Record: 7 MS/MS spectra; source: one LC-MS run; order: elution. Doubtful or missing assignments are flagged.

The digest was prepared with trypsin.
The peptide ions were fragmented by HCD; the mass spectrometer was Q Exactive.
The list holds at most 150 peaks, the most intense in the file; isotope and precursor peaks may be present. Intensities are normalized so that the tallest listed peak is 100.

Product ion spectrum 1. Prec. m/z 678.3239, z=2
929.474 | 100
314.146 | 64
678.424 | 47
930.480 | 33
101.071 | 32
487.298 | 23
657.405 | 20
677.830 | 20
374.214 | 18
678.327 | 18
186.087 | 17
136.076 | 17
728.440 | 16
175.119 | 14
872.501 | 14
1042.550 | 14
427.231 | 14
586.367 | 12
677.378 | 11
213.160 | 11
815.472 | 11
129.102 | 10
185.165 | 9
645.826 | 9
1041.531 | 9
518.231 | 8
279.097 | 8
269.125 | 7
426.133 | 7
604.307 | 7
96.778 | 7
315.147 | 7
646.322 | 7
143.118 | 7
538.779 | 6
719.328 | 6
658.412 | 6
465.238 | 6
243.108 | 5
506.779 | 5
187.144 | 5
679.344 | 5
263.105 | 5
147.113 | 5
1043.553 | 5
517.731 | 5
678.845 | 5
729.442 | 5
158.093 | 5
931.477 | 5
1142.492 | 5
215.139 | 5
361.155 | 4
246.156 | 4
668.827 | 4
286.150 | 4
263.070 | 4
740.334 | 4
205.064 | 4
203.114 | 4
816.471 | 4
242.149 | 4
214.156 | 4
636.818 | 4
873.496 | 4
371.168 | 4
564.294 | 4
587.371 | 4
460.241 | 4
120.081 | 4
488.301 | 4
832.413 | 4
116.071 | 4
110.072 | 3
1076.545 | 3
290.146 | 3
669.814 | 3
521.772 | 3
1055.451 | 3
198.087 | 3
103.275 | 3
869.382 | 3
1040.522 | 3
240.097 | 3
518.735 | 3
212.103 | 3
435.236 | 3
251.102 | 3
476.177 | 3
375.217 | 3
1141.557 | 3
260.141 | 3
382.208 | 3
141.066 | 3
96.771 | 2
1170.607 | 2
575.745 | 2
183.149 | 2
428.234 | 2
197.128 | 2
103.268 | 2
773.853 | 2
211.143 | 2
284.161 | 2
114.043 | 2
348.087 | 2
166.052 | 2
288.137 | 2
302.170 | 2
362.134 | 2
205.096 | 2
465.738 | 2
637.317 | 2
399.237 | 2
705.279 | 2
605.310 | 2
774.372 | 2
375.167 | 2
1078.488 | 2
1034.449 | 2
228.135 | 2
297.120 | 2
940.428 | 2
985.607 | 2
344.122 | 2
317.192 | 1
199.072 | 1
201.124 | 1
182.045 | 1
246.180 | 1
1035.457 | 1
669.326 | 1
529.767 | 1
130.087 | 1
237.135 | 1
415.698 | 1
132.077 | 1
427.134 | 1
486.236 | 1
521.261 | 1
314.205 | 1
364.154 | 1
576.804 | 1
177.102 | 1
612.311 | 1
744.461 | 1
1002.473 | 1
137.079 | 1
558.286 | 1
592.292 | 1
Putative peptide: YDM[+15.9949]GGSAAVLGAAR with an M+1 precursor, probability 99%
Matched intensity: 25% | Stretches of unproven order: Y1-D2
Assignments: 175.12 = y1 | 246.16 = y2 | 317.19 = y3 | 374.21 = y4 | 487.30 = y5 | 586.37 = y6 | 657.41 = y7 | 728.44 = y8 | 815.47 = y9 | 872.50 = y10 | 1076.55 = y12 | 538.78 = y12(2+) | 279.10 = b2 | 426.13 = b3 | 158.09 = y1-NH3 | 399.24 = y9-H2O(2+) | 506.78 = y12-CH4SO(2+) | 362.13 = b3-CH4SO | 476.18 = b5-CH4SO | 705.28 = b8-CH4SO | 251.10 = a2 | 645.83 = prec-CH4SO(2+) | 242.15 = int. AAV | 136.08 = Imm-Y | 137.08 = Imm-Y 13C | 375.22 = y4 13C | 427.13 = b3 13C | 488.30 = y5 13C | 587.37 = y6 13C | 646.32 = prec-CH4SO(2+) 13C | 658.41 = y7 13C | 729.44 = y8 13C | 816.47 = y9 13C

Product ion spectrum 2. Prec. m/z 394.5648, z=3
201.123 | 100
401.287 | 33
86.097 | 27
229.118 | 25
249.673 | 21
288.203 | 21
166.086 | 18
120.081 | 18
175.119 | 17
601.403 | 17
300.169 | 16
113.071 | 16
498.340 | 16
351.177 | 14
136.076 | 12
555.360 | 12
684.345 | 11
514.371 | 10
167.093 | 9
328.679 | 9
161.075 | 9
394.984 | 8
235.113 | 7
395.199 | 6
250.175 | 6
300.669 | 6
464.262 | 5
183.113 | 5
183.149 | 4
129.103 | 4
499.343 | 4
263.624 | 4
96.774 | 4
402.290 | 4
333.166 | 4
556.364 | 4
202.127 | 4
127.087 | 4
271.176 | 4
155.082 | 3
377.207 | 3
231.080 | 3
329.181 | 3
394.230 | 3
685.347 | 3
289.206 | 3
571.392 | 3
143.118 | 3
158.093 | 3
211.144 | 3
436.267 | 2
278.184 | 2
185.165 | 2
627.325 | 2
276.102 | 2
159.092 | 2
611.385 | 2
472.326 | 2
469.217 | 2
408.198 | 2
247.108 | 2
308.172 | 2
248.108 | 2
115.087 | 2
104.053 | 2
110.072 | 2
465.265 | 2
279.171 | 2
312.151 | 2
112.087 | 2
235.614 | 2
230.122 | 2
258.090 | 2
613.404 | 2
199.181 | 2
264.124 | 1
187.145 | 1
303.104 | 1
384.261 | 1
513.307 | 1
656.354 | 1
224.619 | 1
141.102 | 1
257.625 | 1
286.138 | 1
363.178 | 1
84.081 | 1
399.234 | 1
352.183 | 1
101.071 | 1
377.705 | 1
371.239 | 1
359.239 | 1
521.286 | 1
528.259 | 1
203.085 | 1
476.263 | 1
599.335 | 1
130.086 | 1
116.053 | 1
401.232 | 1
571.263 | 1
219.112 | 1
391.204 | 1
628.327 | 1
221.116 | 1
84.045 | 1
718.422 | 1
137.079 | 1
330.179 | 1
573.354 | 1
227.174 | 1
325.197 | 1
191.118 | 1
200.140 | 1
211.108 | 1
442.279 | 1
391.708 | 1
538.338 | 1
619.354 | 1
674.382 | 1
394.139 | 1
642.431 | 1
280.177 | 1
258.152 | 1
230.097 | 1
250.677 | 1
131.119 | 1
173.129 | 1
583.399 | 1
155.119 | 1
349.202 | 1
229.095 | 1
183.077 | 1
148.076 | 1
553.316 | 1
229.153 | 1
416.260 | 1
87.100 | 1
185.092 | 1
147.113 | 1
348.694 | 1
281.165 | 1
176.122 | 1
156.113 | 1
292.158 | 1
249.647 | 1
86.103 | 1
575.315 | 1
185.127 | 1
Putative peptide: [+57.0215]-GVHLYGPLLR, probability 45%; GVH[+57.0215]LYGPLLR, probability 30%; none of these, probability 25%
Assignments under the best match: 175.12 = y1 | 288.20 = y2 | 401.29 = y3 | 498.34 = y4 | 249.67 = y4(2+) | 555.36 = y5 | 278.18 = y5(2+) | 718.42 = y6 | 416.26 = y7(2+) | 351.18 = b3 | 464.26 = b4 | 627.33 = b5 | 684.35 = b6 | 391.20 = b7(2+) | 158.09 = y1-NH3 | 271.18 = y2-NH3 | 384.26 = y3-NH3 | 538.34 = y5-NH3 | 333.17 = b3-H2O | 436.27 = a4 | 656.35 = a6 | 86.10 = Imm-L/I | 110.07 = Imm-H | 112.09 = Imm-R-NH3 | 136.08 = Imm-Y | 87.10 = Imm-L/I 13C | 137.08 = Imm-Y 13C | 176.12 = y1 13C | 250.18 = y4(2+) 13C | 250.68 = y4(2+) 13C2 | 289.21 = y2 13C | 352.18 = b3 13C | 391.71 = b7(2+) 13C | 402.29 = y3 13C | 465.27 = b4 13C | 499.34 = y4 13C | 556.36 = y5 13C | 628.33 = b5 13C | 685.35 = b6 13C

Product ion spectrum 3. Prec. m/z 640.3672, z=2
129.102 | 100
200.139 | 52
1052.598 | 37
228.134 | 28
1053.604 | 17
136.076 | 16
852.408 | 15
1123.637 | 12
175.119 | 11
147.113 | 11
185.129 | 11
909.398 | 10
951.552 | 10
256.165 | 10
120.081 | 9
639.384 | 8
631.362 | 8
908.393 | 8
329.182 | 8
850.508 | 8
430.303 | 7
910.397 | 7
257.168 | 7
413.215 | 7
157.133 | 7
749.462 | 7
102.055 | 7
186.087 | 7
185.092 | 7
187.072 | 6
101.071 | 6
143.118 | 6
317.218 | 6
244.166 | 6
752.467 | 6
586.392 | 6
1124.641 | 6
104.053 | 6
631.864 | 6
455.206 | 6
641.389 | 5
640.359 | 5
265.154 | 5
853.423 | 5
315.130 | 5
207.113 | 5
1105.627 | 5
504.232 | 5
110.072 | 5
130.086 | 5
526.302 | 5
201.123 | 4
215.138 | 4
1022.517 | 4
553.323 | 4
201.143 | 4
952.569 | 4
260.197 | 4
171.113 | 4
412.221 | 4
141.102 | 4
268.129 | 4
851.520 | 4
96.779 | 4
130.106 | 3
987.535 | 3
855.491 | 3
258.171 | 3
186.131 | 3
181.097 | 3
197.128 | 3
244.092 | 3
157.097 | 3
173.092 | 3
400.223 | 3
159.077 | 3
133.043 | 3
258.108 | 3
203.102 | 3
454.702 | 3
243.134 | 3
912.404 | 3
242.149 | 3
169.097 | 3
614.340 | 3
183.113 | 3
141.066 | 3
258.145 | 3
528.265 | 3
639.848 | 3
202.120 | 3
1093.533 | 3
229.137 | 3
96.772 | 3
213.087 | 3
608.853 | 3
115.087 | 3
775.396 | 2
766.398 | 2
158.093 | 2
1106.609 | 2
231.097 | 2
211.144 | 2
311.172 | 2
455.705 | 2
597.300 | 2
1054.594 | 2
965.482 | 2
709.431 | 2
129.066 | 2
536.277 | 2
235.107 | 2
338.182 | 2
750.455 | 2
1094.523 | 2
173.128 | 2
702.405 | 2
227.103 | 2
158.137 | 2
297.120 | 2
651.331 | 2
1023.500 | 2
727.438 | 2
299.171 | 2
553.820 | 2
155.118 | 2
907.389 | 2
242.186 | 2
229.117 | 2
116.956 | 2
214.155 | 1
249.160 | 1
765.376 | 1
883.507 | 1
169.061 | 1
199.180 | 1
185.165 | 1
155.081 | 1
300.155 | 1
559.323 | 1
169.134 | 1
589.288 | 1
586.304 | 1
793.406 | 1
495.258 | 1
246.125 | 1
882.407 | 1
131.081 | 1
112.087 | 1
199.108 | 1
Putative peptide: [+57.0215]-VATTTYGVLGIK, probability 85%; none of these, probability 15%
Matched intensity: 50% | Stretches of unproven order: G7-V8
Assignments: 147.11 = y1 | 260.20 = y2 | 317.22 = y3 | 430.30 = y4 | 586.39 = y6 | 749.46 = y7 | 850.51 = y8 | 951.55 = y9 | 1052.60 = y10 | 1123.64 = y11 | 157.10 = b1 | 228.13 = b2 | 329.18 = b3 | 130.09 = y1-NH3 | 242.19 = y2-H2O | 1105.63 = y11-H2O | 1106.61 = y11-NH3 | 311.17 = b3-H2O | 412.22 = b4-H2O | 129.10 = a1 | 200.14 = a2 | 631.36 = prec-H2O(2+) | 143.12 = int. LG-CO | 155.08 = int. AT-H2O | 171.11 = int. LG | 173.09 = int. AT | 185.09 = int. TT-H2O | 203.10 = int. TT | 136.08 = Imm-Y | 130.11 = a1 13C | 201.14 = a2 13C | 229.14 = b2 13C | 631.86 = prec-H2O(2+) 13C | 1053.60 = y10 13C | 1124.64 = y11 13C

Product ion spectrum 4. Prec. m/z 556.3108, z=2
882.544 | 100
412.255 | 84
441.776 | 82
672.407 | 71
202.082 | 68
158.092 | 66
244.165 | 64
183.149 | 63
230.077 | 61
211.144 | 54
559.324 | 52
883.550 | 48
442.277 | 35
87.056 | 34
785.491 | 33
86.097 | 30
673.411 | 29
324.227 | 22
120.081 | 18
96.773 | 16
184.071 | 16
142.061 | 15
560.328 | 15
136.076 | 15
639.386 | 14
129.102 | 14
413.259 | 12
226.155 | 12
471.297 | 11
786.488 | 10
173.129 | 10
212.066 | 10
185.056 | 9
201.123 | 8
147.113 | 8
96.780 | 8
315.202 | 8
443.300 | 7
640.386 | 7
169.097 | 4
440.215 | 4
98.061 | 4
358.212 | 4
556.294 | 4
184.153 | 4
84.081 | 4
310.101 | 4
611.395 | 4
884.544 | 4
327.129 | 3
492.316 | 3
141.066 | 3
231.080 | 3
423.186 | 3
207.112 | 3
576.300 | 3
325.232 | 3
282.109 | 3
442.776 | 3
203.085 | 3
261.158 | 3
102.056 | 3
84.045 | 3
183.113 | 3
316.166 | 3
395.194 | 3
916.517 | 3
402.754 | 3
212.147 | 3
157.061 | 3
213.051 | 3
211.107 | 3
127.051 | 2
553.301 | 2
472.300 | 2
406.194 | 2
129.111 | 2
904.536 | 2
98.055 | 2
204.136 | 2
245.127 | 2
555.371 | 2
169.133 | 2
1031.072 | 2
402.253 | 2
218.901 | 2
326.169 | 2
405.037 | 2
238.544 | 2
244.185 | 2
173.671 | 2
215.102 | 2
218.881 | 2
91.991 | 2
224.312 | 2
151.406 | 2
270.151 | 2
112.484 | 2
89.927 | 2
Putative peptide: GD[+57.0215]PLLFPAPK, probability 35%; [+57.0215]-GDPLLFPAPK, probability 30%; none of these, probability 35%
Assignments under the best match: 147.11 = y1 | 244.17 = y2 | 315.20 = y3 | 412.26 = y4 | 559.32 = y5 | 672.41 = y6 | 785.49 = y7 | 882.54 = y8 | 441.78 = y8(2+) | 230.08 = b2 | 327.13 = b3 | 440.22 = b4 | 553.30 = b5 | 129.10 = y1-H2O | 226.16 = y2-H2O | 212.07 = b2-H2O | 202.08 = a2 | 169.10 = int. PA | 183.15 = int. PL-CO | 211.14 = int. PL | 245.13 = int. FP | 261.16 = int. LF | 316.17 = int. FPA | 324.23 = int. PLL | 358.21 = int. LFP | 471.30 = int. PLLF | 639.39 = int. PLLFPA | 84.08 = Imm-K-NH3 | 86.10 = Imm-L/I | 120.08 = Imm-F | 184.15 = int. PL-CO 13C | 203.09 = a2 13C | 212.15 = int. PL 13C | 231.08 = b2 13C | 325.23 = int. PLL 13C | 413.26 = y4 13C | 442.28 = y8(2+) 13C | 442.78 = y8(2+) 13C2 | 472.30 = int. PLLF 13C | 560.33 = y5 13C | 640.39 = int. PLLFPA 13C | 673.41 = y6 13C | 786.49 = y7 13C | 883.55 = y8 13C

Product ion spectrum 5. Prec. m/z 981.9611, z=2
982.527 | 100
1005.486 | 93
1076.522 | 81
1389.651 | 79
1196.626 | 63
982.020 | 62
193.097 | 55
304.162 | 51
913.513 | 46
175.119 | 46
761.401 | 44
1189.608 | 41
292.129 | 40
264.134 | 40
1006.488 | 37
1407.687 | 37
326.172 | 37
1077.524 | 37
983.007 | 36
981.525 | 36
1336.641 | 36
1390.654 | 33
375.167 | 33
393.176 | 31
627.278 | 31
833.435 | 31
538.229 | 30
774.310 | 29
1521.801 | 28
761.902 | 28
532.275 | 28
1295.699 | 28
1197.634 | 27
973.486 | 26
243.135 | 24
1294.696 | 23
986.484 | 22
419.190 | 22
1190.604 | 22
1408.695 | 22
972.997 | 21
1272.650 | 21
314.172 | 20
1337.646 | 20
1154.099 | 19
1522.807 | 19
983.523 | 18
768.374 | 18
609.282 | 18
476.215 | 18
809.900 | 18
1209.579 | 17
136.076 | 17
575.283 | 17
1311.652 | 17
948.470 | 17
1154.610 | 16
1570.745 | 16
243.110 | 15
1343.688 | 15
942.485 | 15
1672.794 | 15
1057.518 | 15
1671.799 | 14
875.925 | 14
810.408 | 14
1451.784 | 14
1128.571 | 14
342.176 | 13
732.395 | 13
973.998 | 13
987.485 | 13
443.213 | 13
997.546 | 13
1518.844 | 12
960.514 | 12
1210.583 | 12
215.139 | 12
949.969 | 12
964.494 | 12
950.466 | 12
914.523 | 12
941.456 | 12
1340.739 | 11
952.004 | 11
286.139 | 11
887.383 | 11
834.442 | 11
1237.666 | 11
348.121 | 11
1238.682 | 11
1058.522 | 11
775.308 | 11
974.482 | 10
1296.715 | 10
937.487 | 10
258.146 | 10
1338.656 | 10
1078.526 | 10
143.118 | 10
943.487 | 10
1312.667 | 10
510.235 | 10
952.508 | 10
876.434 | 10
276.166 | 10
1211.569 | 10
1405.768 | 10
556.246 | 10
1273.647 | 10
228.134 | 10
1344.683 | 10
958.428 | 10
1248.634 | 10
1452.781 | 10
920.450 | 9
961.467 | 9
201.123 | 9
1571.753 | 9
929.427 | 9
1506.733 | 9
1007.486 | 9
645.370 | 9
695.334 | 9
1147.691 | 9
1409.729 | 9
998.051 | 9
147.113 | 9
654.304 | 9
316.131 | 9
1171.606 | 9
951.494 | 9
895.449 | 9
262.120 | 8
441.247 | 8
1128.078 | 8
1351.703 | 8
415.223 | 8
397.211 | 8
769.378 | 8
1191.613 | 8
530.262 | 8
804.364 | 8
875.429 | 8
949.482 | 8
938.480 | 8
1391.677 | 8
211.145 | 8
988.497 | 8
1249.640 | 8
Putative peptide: [+57.0215]-YATYAM[+15.9949]LAGDTSILDER, probability 60%; none of these, probability 40%
Assignments: 175.12 = y1 | 304.16 = y2 | 419.19 = y3 | 532.28 = y4 | 732.40 = y6 | 833.44 = y7 | 948.47 = y8 | 1005.49 = y9 | 1076.52 = y10 | 1189.61 = y11 | 1336.64 = y12 | 1407.69 = y13 | 1570.75 = y14 | 1671.80 = y15 | 292.13 = b2 | 393.18 = b3 | 556.25 = b4 | 627.28 = b5 | 774.31 = b6 | 958.43 = b8 | 1171.61 = y11-H2O | 1272.65 = y12-CH4SO | 1343.69 = y13-CH4SO | 695.33 = y13-H2O(2+) | 375.17 = b3-H2O | 538.23 = b4-H2O | 193.10 = a1 | 264.13 = a2 | 201.12 = int. SI | 136.08 = Imm-Y | 775.31 = b6 13C | 834.44 = y7 13C | 949.48 = y8 13C | 1006.49 = y9 13C | 1007.49 = y9 13C2 | 1077.52 = y10 13C | 1078.53 = y10 13C2 | 1190.60 = y11 13C | 1191.61 = y11 13C2 | 1273.65 = y12-CH4SO 13C | 1337.65 = y12 13C | 1338.66 = y12 13C2 | 1344.68 = y13-CH4SO 13C | 1408.70 = y13 13C | 1571.75 = y14 13C | 1672.79 = y15 13C

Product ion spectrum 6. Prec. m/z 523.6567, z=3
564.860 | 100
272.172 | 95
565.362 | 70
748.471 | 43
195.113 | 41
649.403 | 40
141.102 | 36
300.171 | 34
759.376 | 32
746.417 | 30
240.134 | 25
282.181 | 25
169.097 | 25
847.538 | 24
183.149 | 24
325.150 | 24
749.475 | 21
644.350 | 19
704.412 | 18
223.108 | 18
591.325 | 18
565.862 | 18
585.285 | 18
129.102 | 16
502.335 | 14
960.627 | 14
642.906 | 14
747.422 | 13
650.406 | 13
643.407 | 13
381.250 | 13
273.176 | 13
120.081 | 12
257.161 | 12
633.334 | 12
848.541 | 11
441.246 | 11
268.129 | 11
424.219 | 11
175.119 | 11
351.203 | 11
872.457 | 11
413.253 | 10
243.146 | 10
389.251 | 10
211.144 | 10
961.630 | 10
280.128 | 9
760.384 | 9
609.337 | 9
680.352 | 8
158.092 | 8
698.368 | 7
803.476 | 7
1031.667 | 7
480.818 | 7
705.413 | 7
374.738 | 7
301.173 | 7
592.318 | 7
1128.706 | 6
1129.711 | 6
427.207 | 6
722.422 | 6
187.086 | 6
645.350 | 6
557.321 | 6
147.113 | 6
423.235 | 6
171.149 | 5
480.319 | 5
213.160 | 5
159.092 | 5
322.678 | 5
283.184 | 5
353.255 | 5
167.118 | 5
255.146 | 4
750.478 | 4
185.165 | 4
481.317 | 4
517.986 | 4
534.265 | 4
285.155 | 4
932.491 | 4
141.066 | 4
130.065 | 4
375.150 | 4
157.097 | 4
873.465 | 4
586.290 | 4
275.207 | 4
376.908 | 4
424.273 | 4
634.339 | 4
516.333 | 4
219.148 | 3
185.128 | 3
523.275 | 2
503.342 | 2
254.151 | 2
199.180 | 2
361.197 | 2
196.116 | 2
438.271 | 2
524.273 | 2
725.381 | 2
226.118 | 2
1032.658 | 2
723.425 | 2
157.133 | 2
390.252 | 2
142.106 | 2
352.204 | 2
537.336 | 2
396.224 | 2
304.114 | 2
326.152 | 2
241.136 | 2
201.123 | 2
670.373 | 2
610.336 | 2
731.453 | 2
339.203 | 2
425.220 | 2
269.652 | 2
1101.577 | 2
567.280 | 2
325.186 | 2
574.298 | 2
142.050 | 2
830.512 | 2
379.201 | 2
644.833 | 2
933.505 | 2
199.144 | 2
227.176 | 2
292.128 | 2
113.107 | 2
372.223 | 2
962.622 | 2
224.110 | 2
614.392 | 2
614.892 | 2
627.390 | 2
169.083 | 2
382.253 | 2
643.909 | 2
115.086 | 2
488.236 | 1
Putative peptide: [+57.0215]-QVGVPALVVFLNKK, probability 45%; none of these, probability 55%
Assignments: 147.11 = y1 | 275.21 = y2 | 389.25 = y3 | 502.34 = y4 | 649.40 = y5 | 748.47 = y6 | 374.74 = y6(2+) | 847.54 = y7 | 424.27 = y7(2+) | 960.63 = y8 | 480.82 = y8(2+) | 1031.67 = y9 | 516.33 = y9(2+) | 1128.71 = y10 | 564.86 = y10(2+) | 614.39 = y11(2+) | 642.91 = y12(2+) | 285.16 = b2 | 441.25 = b4 | 609.34 = b6 | 722.42 = b7 | 129.10 = y1-H2O | 372.22 = y3-NH3 | 731.45 = y6-NH3 | 830.51 = y7-NH3 | 268.13 = b2-NH3 | 325.15 = b3-NH3 | 423.24 = b4-H2O | 424.22 = b4-NH3 | 591.33 = b6-H2O | 704.41 = b7-H2O | 803.48 = b8-H2O | 158.09 = a1 | 257.16 = a2 | 413.25 = a4 | 517.99 = prec-NH3(3+) | 141.10 = int. PA-CO | 157.10 = int. VG | 157.13 = int. AL-CO | 169.10 = int. PA | 171.15 = int. VV-CO | 185.13 = int. AL | 185.17 = int. LV-CO | 199.14 = int. VV | 213.16 = int. LV | 243.15 = int. NK | 254.15 = int. GVP | 282.18 = int. PAL | 325.19 = int. GVPA | 381.25 = int. VPAL | 480.32 = int. PALVV | 627.39 = int. PALVVF | 120.08 = Imm-F | 142.11 = int. PA-CO 13C | 283.18 = int. PAL 13C | 326.15 = b3-NH3 13C | 382.25 = int. VPAL 13C | 390.25 = y3 13C | 425.22 = b4-NH3 13C | 481.32 = y8(2+) 13C | 503.34 = y4 13C | 565.36 = y10(2+) 13C | 565.86 = y10(2+) 13C2 | 610.34 = b6 13C | 614.89 = y11(2+) 13C | 643.41 = y12(2+) 13C | 643.91 = y12(2+) 13C2 | 650.41 = y5 13C | 705.41 = b7-H2O 13C | 723.43 = b7 13C | 749.48 = y6 13C | 750.48 = y6 13C2 | 848.54 = y7 13C | 961.63 = y8 13C | 1129.71 = y10 13C

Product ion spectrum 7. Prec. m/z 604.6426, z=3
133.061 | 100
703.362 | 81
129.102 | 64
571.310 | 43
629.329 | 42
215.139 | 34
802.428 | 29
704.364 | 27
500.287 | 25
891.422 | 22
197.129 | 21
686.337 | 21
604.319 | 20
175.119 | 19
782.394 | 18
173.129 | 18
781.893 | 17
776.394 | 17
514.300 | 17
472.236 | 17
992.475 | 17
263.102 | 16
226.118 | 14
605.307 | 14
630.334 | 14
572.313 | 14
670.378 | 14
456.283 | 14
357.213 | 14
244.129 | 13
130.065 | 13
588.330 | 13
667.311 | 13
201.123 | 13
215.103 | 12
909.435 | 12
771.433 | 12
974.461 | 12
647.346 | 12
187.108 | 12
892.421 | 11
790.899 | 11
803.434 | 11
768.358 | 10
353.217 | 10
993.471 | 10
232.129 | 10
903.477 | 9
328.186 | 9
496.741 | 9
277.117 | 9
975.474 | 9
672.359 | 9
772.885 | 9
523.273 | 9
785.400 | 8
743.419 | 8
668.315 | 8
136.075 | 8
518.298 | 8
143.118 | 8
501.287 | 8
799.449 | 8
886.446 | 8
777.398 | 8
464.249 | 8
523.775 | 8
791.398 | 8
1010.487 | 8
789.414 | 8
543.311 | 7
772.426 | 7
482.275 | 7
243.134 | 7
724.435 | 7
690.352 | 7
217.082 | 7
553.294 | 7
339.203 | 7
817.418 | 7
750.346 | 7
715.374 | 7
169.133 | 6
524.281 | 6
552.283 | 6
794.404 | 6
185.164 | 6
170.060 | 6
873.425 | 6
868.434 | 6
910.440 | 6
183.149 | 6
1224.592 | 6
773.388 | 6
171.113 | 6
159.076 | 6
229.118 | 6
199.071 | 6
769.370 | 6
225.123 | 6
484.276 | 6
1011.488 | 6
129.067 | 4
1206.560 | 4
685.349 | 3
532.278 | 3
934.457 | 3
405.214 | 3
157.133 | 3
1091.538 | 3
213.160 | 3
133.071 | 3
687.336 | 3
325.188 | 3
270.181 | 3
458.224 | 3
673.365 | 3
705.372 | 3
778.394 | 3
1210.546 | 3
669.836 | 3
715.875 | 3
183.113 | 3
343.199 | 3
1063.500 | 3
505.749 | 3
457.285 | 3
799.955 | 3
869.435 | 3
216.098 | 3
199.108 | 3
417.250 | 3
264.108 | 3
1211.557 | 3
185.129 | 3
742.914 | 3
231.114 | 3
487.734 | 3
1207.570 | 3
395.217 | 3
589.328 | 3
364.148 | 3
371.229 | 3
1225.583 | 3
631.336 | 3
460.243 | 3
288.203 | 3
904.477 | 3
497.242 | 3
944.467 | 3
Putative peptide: no confident match